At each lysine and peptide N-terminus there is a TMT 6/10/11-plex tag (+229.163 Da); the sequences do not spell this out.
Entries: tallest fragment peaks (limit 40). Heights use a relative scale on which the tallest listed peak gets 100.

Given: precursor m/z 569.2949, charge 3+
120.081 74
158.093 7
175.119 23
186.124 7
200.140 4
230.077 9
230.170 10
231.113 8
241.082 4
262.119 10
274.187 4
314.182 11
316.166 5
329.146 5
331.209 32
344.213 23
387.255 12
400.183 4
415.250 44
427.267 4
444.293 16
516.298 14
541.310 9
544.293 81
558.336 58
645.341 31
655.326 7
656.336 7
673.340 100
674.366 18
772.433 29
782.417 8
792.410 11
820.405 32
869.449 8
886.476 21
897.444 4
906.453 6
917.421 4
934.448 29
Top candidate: NAEEFNVDNIGVR (0.99)
Formula: C70[13C]4H117N20[15N]O25; Precursor mass error: -0.3 ppm; Bonds covered: 11 of 12; Source protein: Fasciclin-1 (Fas1, P10674); Position in protein: 168-180; Neutral mass: 1704.863 Da
Explained peaks:
m/z 175.119: y1 +R
m/z 274.187: y2 +V
m/z 331.209: y3 +G
m/z 444.293: y4 +I
m/z 558.336: y5 +N
m/z 772.433: y7 +VD
m/z 886.476: y8 +N
m/z 344.213: b1 +N
m/z 415.250: b2 +A
m/z 544.293: b3 +E
m/z 673.340: b4 +E
m/z 820.405: b5 +F
m/z 934.448: b6 +N
m/z 158.093: y1-NH3
m/z 314.182: y3-NH3
m/z 427.267: y4-NH3
m/z 541.310: y5-NH3
m/z 656.336: y6-NH3
m/z 869.449: y8-NH3
m/z 655.326: b4-H2O
m/z 917.421: b6-NH3
m/z 387.255: a2
m/z 516.298: a3
m/z 645.341: a4
m/z 792.410: a5
m/z 906.453: a6
m/z 230.077: DN internal
m/z 262.119: FN internal
m/z 329.146: NVD internal
m/z 400.183: DNIG internal
m/z 120.081: immonium F
m/z 230.170: whole tag

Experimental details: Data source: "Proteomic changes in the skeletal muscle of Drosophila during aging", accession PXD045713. The sample comes from Drosophila melanogaster. Conditions of this sample: run type: fraction series; strain: w1118; material: thorax (skeletal muscle), male; mixed conditions: age 1 week and 8 weeks; fraction: 6. The peptides come from proteins digested with trypsin. Fragmentation: HCD; instrument: Orbitrap Fusion.